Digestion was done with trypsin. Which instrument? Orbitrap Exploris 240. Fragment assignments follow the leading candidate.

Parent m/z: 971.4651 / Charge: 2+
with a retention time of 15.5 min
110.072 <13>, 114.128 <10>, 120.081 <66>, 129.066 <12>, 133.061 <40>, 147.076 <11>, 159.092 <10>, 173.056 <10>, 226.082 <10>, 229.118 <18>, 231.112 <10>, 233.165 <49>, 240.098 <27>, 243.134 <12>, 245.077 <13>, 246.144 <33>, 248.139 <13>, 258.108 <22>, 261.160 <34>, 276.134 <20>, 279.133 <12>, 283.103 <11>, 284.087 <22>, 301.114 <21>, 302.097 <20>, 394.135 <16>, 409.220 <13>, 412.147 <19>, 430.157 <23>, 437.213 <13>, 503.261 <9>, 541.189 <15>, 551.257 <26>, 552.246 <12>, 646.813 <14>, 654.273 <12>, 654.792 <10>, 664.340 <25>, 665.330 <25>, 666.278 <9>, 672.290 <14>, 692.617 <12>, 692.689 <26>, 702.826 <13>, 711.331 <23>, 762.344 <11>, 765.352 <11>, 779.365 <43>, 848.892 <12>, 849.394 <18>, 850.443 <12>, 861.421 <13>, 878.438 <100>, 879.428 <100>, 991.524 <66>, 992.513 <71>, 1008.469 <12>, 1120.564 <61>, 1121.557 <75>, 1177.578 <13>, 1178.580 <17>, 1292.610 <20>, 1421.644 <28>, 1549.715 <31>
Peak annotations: no ion series assigned
Proposed peptide: none found